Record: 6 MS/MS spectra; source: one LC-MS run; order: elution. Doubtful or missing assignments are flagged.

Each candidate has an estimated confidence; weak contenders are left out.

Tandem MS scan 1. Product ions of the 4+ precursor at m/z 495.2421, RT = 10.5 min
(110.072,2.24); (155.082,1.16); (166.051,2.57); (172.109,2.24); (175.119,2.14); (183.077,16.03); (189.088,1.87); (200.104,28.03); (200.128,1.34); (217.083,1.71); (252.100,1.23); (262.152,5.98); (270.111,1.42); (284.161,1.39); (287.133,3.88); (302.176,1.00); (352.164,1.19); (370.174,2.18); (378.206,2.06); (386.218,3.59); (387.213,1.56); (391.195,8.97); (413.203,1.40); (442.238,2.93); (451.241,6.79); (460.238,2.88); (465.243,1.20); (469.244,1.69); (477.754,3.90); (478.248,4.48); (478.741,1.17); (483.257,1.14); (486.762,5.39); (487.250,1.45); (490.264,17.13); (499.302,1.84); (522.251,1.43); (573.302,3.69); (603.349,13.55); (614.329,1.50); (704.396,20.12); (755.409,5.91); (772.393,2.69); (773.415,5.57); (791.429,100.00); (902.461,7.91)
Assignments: H immonium = 110.072, y1 = 175.119, b4 = 522.251, y5 = 573.302
ID: MRPHTGSFEPQHPVSDR
Match confidence: low
Other possibilities: none in contention
Observed mass: 1976.939 Da
Looks chimeric with: AQSTLVESR [z=2] - b2 = 200.104, y2 = 262.152, b3 = 287.133, y3 = 391.195, y4 = 490.264, y5 = 603.349, y6 = 704.396, y7 = 791.429

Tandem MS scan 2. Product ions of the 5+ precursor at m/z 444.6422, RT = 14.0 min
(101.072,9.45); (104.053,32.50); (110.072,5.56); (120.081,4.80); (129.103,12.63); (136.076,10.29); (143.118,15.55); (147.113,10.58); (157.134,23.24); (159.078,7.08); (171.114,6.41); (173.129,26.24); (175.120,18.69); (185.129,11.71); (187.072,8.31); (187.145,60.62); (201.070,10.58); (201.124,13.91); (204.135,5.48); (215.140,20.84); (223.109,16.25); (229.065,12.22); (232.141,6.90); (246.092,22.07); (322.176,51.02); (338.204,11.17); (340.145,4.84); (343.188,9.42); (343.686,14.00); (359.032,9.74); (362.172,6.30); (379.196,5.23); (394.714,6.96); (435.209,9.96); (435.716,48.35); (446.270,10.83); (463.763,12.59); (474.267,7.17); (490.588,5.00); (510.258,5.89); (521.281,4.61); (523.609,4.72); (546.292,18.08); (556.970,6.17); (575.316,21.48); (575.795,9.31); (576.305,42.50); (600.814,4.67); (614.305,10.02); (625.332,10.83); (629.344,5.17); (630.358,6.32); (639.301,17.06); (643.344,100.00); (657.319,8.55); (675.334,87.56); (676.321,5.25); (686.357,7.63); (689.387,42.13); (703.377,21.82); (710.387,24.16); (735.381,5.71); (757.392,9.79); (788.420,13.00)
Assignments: Q immonium = 101.072, M immonium = 104.053, H immonium = 110.072, y1 = 175.120, b3 = 340.145, y8++ = 463.763, y13+++ = 490.588, y9++ = 521.281, y14+++ = 523.609, y11++ = 614.305, y13++ = 735.381
ID: MAHIVVVNKADDARPEQVAR
Match confidence: fairly high
Other possibilities: none in contention
PTMs: none
Chemical formula: C94H159N31O29S
Monoisotopic mass: 2218.1641 Da
Precursor error: +4.7 ppm
Observed mass: 2218.175 Da

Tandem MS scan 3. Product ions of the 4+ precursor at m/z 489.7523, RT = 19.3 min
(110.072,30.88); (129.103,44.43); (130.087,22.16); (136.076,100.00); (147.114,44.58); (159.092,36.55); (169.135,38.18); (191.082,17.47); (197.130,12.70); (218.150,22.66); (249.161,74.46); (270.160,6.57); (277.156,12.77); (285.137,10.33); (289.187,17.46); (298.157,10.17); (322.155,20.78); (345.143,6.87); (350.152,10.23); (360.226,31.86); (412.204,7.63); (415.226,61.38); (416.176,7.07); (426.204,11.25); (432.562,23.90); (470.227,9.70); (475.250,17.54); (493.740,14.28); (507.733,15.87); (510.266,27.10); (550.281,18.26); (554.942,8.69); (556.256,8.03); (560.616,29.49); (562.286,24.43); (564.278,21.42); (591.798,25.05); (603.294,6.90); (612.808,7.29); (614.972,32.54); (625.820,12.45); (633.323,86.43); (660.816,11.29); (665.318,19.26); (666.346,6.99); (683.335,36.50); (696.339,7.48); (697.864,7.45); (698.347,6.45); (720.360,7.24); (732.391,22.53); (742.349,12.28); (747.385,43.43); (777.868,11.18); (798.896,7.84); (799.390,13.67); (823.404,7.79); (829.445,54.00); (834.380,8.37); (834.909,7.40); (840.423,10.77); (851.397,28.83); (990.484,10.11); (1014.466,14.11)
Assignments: H immonium = 110.072, y1-H2O = 129.103, y1-NH3 = 130.087, Y immonium = 136.076, y1 = 147.114, W immonium = 159.092, internal PV-CO = 169.135, internal PV = 197.130, y2 = 218.150, a2 = 249.161, b2 = 277.156, internal HF = 285.137, y3 = 289.187, internal YW-CO = 322.155, internal ASDA = 345.143, internal YW = 350.152, y4 = 360.226, y9++ = 415.226, internal PVASD = 470.227, y5 = 475.250, y15+++ = 560.616, y6 = 562.286, b8++ = 564.278, b9++ = 612.808, y16+++ = 614.972, y12++ = 625.820, y7 = 633.323, y13++ = 683.335, b11++ = 697.864, y8 = 732.391, y14++ = 747.385, y9 = 829.445, y15++ = 840.423, b7 = 990.484
ID: LYWKDHFHPVASDAAAK
Match confidence: high
Other possibilities: none in contention
PTMs: none
Chemical formula: C92H130N24O24
Monoisotopic mass: 1954.9690 Da
Precursor error: +5.7 ppm
Observed mass: 1954.980 Da

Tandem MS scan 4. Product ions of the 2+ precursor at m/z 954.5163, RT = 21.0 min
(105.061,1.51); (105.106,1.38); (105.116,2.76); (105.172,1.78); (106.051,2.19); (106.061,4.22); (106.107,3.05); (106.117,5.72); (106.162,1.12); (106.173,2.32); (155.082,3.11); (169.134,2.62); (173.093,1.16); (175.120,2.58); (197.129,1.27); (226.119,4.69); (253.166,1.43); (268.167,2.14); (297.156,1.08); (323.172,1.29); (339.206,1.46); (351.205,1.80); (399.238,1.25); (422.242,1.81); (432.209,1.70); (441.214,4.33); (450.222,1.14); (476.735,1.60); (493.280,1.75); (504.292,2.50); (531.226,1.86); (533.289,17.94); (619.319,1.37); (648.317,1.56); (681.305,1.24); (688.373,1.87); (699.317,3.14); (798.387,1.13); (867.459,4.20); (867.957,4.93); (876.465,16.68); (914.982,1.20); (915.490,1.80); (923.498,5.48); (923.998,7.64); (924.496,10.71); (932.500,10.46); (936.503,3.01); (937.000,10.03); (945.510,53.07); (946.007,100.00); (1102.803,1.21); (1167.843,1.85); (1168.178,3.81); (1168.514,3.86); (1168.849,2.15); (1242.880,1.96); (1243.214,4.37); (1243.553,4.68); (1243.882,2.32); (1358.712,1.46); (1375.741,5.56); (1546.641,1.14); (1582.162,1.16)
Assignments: y1 = 175.120, b2-NH3 = 253.166, b3 = 399.238, y5 = 533.289, y6 = 648.317, b11++ = 688.373, b15++ = 867.459, b15++ isotope = 867.957, parent-H2O++ = 945.510, parent-NH3++ = 946.007, b11-NH3 = 1358.712, b11 = 1375.741
ID: LREITTIYRNDGVAMR
Match confidence: fairly high
Other possibilities: none in contention
PTMs: none
Chemical formula: C81H138N26O25S
Monoisotopic mass: 1907.0047 Da
Precursor error: +7.0 ppm
Observed mass: 1907.018 Da

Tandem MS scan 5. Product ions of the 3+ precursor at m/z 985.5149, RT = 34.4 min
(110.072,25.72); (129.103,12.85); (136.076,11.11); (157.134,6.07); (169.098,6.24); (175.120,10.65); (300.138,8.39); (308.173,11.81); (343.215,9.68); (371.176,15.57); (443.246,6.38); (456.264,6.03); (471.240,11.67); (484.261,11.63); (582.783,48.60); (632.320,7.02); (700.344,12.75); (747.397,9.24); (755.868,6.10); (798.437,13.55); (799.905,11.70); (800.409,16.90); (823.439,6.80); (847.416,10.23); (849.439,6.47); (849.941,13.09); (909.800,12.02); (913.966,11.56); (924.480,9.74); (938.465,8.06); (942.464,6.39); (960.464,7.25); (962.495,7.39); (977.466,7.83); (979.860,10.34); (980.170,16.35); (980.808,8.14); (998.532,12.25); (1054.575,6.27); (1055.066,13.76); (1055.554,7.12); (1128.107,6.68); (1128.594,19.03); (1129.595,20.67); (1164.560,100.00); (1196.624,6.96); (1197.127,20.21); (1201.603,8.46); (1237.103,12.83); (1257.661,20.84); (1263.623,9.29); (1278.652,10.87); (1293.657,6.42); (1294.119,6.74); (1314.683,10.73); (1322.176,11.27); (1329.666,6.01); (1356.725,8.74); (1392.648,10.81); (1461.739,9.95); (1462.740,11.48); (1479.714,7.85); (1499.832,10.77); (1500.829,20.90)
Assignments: H immonium = 110.072, Y immonium = 136.076, a2 = 157.134, y1 = 175.120, internal AHV = 308.173, b6 = 700.344, y15++ = 747.397, b14++ = 799.905, b14++ isotope = 800.409, b7 = 847.416, b15++ = 849.439, b15++ isotope = 849.941, y10-NH3 = 998.532, y11-NH3 = 1055.554, y22++ = 1128.107, y12 = 1129.595, y23++ = 1196.624, y13 = 1257.661, y14 = 1356.725, b13 = 1461.739, b13 isotope = 1462.740
ID: ALQSYHFLSTELAHVQGGQEGIAATLGR
Match confidence: fairly high
Other possibilities: none in contention
PTMs: none
Chemical formula: C130H204N38O41
Monoisotopic mass: 2953.5046 Da
Precursor error: +6.2 ppm
Observed mass: 2953.523 Da

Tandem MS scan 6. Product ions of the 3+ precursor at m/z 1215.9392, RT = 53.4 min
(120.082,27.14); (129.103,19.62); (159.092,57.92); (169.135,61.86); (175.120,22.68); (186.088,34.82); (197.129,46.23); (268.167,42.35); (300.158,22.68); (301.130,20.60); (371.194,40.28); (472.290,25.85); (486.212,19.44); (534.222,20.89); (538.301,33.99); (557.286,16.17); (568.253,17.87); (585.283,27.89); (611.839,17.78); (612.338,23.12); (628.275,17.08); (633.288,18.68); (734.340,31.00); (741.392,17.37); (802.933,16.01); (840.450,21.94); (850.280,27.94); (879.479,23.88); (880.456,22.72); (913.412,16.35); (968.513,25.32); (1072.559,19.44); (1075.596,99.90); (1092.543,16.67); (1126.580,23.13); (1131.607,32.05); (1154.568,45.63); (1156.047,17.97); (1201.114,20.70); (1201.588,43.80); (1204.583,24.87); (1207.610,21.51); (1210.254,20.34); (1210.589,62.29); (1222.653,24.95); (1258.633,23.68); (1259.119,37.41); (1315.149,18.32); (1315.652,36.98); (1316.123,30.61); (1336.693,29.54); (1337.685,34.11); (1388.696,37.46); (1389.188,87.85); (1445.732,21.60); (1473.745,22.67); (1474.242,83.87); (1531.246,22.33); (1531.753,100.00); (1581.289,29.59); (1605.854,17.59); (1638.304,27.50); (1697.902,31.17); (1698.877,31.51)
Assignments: F immonium = 120.082, W immonium = 159.092, y1 = 175.120, b2 = 186.088, b4 = 486.212, a5 = 557.286, b5-NH3 = 568.253, b5 = 585.283, parent-NH3+++ = 1210.254, parent-NH3+++ isotope = 1210.589, y23++ = 1315.149, y23++ isotope = 1315.652, y12 = 1336.693, y24++ = 1388.696, y24++ isotope = 1389.188, y26++ = 1473.745, y27++ = 1531.246
ID: GQWNVDGLFLDEEAHRVEVDGEEALLTATEFR
Match confidence: fairly high
Other possibilities: none in contention
PTMs: none
Chemical formula: C160H241N43O55
Monoisotopic mass: 3644.7383 Da
Precursor error: +15.7 ppm
Observed mass: 3644.796 Da

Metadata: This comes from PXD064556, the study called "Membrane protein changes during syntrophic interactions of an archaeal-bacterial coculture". Species in the dataset: Nitratidesulfovibrio vulgaris str. Hildenborough and Methanococcus maripaludis S2. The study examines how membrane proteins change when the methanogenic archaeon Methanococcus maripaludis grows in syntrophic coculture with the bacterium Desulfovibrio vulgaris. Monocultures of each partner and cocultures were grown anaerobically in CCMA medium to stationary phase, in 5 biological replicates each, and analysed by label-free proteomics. The sample: material: whole cells; medium: CCMA medium, anaerobic, 37 °C; time: stationary phase. Digest: trypsin. Instrument: Orbitrap Exploris 480, HCD.